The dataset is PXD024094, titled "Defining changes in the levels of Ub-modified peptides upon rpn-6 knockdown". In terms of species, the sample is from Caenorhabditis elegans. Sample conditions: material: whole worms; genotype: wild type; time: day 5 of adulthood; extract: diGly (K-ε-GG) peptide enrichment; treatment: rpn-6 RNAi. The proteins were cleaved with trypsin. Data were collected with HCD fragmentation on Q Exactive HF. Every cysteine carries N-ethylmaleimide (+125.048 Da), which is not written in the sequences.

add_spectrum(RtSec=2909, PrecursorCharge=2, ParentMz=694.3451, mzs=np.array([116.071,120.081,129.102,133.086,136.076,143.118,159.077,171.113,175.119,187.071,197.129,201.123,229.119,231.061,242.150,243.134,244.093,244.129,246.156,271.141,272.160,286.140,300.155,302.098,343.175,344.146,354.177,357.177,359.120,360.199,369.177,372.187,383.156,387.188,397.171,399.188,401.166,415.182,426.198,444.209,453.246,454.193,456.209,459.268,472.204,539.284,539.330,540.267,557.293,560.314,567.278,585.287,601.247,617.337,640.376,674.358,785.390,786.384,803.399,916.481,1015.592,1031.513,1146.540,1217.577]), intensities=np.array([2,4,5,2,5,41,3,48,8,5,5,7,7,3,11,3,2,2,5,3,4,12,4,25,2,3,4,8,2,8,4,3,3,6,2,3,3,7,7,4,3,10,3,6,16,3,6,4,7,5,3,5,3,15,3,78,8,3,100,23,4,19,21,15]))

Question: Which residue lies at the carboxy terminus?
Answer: Arginine (R)

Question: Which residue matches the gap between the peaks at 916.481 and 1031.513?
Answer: Subtraction gives 115.032, which matches the residue mass of aspartate (D) (115.027).

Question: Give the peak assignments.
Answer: 803.399 = y8, 674.358 = y7, 171.113 = b2, 143.118 = a2, 302.098 = int. ADD, 916.481 = y9, 1146.540 = y11, 1031.513 = y10, 472.204 = b5, 617.337 = y6, 1217.577 = y12, 242.150 = b3, 454.193 = b5-H2O, 357.177 = b4, 175.119 = y1, 785.390 = y8-H2O, 360.199 = y3, 201.123 = int. TV, 557.293 = a6, 415.182 = int. LADD, 229.119 = int. DI, 459.268 = y4, 585.287 = b6, 560.314 = y5, 246.156 = y2, 187.071 = int. AD, 300.155 = int. LAD, 444.209 = a5, 567.278 = b6-H2O, 372.187 = int. GTVN, 344.146 = int. DDI, 231.061 = int. DD, 243.134 = int. IE, 159.077 = int. GT, 244.093 = int. EGG, 343.175 = y3-NH3

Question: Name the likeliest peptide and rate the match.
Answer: GLADDIEGGTVNAR
Confidence in the match: 99%
Close rivals: none in contention

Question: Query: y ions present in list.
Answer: y1, y2, y3, y4, y5, y6, y7, y8, y9, y10, y11 and y12.

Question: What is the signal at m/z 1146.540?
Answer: The ion observed at m/z 1146.540 is y11. It represents the last 11 residues (DDIEGGTVNAR), charge 1+.

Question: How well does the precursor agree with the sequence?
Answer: Using the theoretical m/z of 694.3442, one obtains an error of +1.2 ppm.

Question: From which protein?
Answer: Elongation factor 2 (eef-2, P29691), residues 606 to 619.